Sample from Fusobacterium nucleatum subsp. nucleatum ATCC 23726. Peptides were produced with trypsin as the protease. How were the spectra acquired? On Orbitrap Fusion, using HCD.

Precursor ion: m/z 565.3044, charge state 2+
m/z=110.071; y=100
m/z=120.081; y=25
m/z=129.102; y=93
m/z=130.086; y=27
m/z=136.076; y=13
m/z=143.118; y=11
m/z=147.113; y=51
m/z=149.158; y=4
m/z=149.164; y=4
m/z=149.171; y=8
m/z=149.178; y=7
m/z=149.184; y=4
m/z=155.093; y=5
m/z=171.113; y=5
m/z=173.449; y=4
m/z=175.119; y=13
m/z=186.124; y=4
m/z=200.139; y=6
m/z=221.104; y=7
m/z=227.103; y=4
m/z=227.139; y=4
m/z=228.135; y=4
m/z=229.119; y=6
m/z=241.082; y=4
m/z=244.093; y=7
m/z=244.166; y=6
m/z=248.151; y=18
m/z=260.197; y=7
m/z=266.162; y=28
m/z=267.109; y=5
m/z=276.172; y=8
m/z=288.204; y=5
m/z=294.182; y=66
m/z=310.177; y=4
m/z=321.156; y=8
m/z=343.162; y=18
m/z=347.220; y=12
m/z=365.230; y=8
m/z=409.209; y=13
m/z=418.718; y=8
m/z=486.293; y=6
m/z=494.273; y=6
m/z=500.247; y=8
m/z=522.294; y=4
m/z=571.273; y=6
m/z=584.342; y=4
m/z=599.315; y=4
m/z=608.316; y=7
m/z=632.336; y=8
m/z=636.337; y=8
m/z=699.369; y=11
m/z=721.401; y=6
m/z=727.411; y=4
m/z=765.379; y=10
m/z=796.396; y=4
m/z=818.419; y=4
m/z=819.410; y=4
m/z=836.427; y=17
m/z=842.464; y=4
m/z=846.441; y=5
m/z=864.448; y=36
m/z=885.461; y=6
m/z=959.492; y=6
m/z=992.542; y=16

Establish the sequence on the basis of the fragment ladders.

The precursor ion at m/z 565.3044 carries charge 2+, so its neutral mass is 1128.594 Da.

y ions in order from the C-terminus, measured from water plus a proton (19.018):
y1 147.113: +128.095 = K
y2 294.182: +147.069 = F
y3 409.209: +115.027 = D
y4 522.294: +113.085 = L/I
y5 636.337: +114.043 = N
y6 765.379: +129.042 = E
y7 864.448: +99.069 = V
y8 992.542: +128.094 = K
Step from the last y ion to MH+: 137.06 = H

The b-ion series, read from the N-terminus, with a start of 1.007 (one proton):
b2 266.162: +265.155 = a gap that fits H + K (order open)
b3 365.230: +99.068 = V
b4 494.273: +129.043 = E
b5 608.316: +114.043 = N
b6 721.401: +113.085 = L/I
b7 836.427: +115.026 = D
The whole peptide (MH+ - H2O) lies 275.16 above the last b ion, matching a gap that fits F + K (order open)

The match is HKVENIDFK (calculated mass 1128.593 Da). Telling L from I takes more than these masses.

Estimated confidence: 99%
Fragment matches:
m/z 110.071: imm(H)
m/z 120.081: imm(F)
m/z 129.102: y1-H2O
m/z 130.086: y1-NH3
m/z 147.113: y1
m/z 200.139: internal NI-CO
m/z 228.135: internal NI
m/z 229.119: internal VE
m/z 244.093: internal EN
m/z 248.151: b2-H2O
m/z 266.162: b2
m/z 276.172: y2-H2O
m/z 294.182: y2
m/z 343.162: internal VEN
m/z 347.220: b3-H2O
m/z 365.230: b3
m/z 409.209: y3
m/z 418.718: b7^2+
m/z 494.273: b4
m/z 522.294: y4
m/z 608.316: b5
m/z 636.337: y5
m/z 721.401: b6
m/z 765.379: y6
m/z 818.419: b7-H2O
m/z 836.427: b7
m/z 846.441: y7-H2O
m/z 864.448: y7
m/z 992.542: y8